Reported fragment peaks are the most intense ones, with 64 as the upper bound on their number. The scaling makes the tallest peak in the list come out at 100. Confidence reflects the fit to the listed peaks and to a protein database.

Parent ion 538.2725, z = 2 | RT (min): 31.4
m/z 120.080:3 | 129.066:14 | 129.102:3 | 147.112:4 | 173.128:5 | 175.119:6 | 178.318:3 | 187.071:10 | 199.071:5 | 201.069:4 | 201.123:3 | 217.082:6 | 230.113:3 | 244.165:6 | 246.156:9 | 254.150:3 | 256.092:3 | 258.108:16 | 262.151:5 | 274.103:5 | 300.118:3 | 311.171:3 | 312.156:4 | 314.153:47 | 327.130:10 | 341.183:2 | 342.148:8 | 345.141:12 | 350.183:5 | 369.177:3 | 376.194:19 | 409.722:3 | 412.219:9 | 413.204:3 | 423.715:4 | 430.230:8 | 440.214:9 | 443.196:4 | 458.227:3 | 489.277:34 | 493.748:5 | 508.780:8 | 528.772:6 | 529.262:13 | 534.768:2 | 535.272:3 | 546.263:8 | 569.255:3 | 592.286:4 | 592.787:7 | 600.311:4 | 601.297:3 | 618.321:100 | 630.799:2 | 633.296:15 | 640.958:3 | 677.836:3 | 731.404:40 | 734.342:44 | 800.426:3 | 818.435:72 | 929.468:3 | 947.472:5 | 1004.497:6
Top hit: AGESIELNSR (high, 99%)
Formula: C43H74N14O18
Theoretical neutral mass: 1074.5306 Da
Mass error: -0.1 ppm
Bond coverage: 9 of 9
Labelled peaks:
618.321,y5
818.435,y7
731.404,y6
489.277,y4
376.194,y3
258.108,b3
129.066,b2
529.262,parent-18^2
345.141,b4
187.071,int GE
327.130,b4-18
440.214,b5-18
430.230,a5
1004.497,y9
175.119,y1
217.082,int ES
274.103,int GES
947.472,y8
262.151,y2
173.128,int SI-28
199.071,int ES-18
493.748,y9-18^2
600.311,y5-18
800.426,y7-18
201.123,int SI
929.468,y8-18
601.297,y5-17
409.722,y7^2
256.092,int GES-18
230.113,a3
458.227,b5
569.255,b6-18
Apparently also in the isolation window: C[Nethylmaleimide]ITSGGADAR/2 at m/z 538.25, with y2 246.156, b2 342.148, b3 443.196, y6 546.263, y7 633.296, y8 734.342

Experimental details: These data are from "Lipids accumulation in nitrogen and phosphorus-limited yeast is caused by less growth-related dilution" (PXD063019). The study's record names Yarrowia lipolytica and Rhodotorula toruloides. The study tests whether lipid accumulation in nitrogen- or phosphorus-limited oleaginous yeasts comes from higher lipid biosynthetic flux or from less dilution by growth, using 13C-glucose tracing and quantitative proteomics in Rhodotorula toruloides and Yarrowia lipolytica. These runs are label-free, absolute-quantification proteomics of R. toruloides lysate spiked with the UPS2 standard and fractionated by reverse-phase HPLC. Protease: trypsin. The technique used to fragment the peptides was HCD.